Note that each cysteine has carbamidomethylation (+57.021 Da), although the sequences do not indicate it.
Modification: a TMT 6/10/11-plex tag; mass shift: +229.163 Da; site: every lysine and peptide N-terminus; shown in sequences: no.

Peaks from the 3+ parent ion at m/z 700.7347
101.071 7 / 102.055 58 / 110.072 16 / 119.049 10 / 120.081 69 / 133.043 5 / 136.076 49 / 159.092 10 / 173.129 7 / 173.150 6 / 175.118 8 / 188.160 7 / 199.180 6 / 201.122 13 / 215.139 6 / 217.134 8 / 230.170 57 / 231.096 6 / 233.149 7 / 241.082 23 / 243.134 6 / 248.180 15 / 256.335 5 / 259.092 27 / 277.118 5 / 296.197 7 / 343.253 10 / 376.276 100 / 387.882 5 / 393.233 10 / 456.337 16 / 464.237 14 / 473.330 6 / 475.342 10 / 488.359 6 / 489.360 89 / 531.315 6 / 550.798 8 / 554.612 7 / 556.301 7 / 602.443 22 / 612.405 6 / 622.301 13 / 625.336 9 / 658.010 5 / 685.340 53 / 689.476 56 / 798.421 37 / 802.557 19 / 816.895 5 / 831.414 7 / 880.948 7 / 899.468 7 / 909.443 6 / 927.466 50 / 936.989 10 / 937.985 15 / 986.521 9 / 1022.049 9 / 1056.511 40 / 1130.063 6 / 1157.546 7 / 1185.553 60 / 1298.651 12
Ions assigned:
| m/z | ion |
|---|---|
| 376.28 | y1 |
| 489.36 | y2 |
| 602.44 | y3 |
| 689.48 | y4 |
| 802.56 | y5 |
| 393.23 | b1 |
| 556.30 | b2 |
| 685.34 | b3 |
| 798.42 | b4 |
| 927.47 | b5 |
| 1056.51 | b6 |
| 1185.55 | b7 |
| 899.47 | a5 |
| 173.13 | int IS-CO |
| 201.12 | int IS |
| 215.14 | int EL-CO |
| 231.10 | int EE-CO |
| 241.08 | int EE-H2O |
| 243.13 | int EL |
| 259.09 | int EE |
| 102.06 | imm. E |
| 136.08 | imm. Y |
| 230.17 | cleaved tag |
First choice: YYELEEEIISLIK
Confidence: confident
Formula: C93[13C]8H160N16[15N]2O29; From protein: Apolipoprotein B (APOB, A0A8I3S4D1); Protein positions: 4281-4293; Organism: Canis lupus; Precursor neutral mass: 2099.182 Da

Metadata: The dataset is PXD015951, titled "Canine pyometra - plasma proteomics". Sample origin: Canis lupus familiaris. Sample details: material: blood plasma. Digestion of the proteins employed trypsin. Acquired on Q Exactive Plus.